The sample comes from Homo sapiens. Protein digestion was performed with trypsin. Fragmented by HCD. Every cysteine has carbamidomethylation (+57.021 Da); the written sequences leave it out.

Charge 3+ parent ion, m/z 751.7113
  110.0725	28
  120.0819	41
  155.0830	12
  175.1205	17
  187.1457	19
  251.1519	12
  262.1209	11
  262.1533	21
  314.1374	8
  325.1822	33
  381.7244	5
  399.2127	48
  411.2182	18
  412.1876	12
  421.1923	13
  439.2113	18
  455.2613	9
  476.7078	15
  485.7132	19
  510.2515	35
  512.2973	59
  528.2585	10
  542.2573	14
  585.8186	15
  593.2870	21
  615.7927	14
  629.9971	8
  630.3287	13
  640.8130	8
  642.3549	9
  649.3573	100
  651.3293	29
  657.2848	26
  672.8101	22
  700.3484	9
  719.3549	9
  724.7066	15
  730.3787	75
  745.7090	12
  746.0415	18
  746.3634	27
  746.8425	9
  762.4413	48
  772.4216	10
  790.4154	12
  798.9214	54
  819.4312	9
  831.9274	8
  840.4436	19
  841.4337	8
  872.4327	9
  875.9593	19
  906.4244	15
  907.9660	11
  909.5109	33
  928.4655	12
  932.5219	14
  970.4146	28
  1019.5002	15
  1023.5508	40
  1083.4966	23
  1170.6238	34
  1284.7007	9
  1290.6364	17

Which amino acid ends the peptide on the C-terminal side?
R = arginine.

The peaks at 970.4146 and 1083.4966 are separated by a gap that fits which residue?
Gap: 113.0820 | Match: leucine or isoleucine (L/I) | Residue mass: 113.0841

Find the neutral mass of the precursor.
2252.112 Da = 3 × (m/z − 1.00728).

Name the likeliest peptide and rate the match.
{"PGFHAM[Oxidation]PSEIFNFLHLHSR": 0.99}

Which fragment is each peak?
imm. H 110.0725, imm. F 120.0819, b2 155.0830, y1 175.1205, internal LH 251.1519, internal FN 262.1209, y2 262.1533, internal PSE 314.1374, y5++ 325.1822, y6++ 381.7244, y3 399.2127, a4 411.2182, b8-H2O++ 412.1876, b8++ 421.1923, b4 439.2113, y7++ 455.2613, b9-H2O++ 476.7078, b9++ 485.7132, b5 510.2515, y4 512.2973, b10++ 542.2573, y9++ 585.8186, b6-CH4SO 593.2870, b11++ 615.7927, y10++ 642.3549, y5 649.3573, y16+++ 651.3293, b6 657.2848, b12++ 672.8101, y17+++ 700.3484, y18+++ 719.3549, prec-CH4SO+++ 730.3787, prec-H2O+++ 745.7090, prec-NH3+++ 746.0415, y6 762.4413, y13-NH3++ 790.4154, y13++ 798.9214, y14-CH4SO++ 840.4436, y14++ 872.4327, y15-CH4SO++ 875.9593, y15++ 907.9660, y7 909.5109, b9 970.4146, b10-CH4SO 1019.5002, y8 1023.5508, b10 1083.4966, y9 1170.6238